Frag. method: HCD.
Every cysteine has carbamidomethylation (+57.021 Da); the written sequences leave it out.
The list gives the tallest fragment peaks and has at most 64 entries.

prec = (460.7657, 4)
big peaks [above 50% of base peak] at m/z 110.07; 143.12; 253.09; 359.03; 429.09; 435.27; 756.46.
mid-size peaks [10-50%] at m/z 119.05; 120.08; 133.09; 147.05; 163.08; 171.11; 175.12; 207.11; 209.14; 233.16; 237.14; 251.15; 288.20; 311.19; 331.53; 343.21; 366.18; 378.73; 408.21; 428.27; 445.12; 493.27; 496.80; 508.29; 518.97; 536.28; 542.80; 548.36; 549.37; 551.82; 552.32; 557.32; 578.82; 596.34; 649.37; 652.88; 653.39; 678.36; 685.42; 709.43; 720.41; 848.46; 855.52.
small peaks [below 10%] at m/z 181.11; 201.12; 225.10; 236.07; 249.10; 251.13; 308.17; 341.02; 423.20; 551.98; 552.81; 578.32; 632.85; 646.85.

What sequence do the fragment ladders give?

The precursor, m/z 460.7657 with charge state 4+, has neutral mass 1839.034 Da.

The y series is read from the C-terminus and starts from water plus a proton (19.018):
y1 175.12: +156.10 = R
y2 288.20: +113.08 = L/I
y3 435.27: +147.07 = F
y4 548.36: +113.09 = L/I
y5 685.42: +137.06 = H
y6 756.46: +71.04 = A
y7 855.52: +99.06 = V
Delta (MH+ - last y): 984.52 = unidentified residues

b series from the N-terminal end, starting value H+ (1.007):
b2 171.11: +170.10 = a gap that could be A + V, or G + L/I
b4 423.20: +252.09 = a gap that could be D + H
b5 536.28: +113.08 = L/I
b6 649.37: +113.09 = L/I
b7 720.41: +71.04 = A
b8 848.46: +128.05 = Q

From b 848.46, y 855.52 and the neutral mass: 137.07 = H

These singly charged ions give only part of the sequence: [170.10][252.09]LLAQHVAHLFLR. L is written for L/I.

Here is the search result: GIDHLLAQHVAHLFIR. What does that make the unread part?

GI accounts for the 170.10 gap (calc. 170.106).
DH accounts for the 252.09 gap (calc. 252.086).
The whole peptide comes to 1839.027 Da, against 1839.034 measured.

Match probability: 99%
Peak assignments: y1 +R at 175.12, y2 +I at 288.20, y3 +F at 435.27, y4 +L at 548.36, y5 +H at 685.42, y5(2+) at 343.21, y6 +A at 756.46, y6(2+) at 378.73, y7 +V at 855.52, y7(2+) at 428.27, y8(2+) +H at 496.80, y8(3+) at 331.53, y10(2+) +AQ at 596.34, y11(2+) +L at 652.88, y12(2+) +L at 709.43, y13(3+) +H at 518.97, y14(3+) +D at 557.32, b2 +GI at 171.11, b4 +DH at 423.20, b5 +L at 536.28, b6 +L at 649.37, b7 +A at 720.41, b8 +Q at 848.46, b9(2+) +H at 493.27, b10(2+) +V at 542.80, b11(2+) +A at 578.32, b12(2+) +H at 646.85, y9-NH3(2+) at 552.32, a2 at 143.12, a5 at 508.29, internal-HV-CO at 209.14, internal-DH-CO at 225.10, internal-HV at 237.14, internal-HL at 251.15, internal-DH at 253.09, internal-HVA at 308.17, internal-IDH at 366.18, imm H at 110.07, imm F at 120.08, b11(2+) M+1 at 578.82, y11(2+) M+1 at 653.39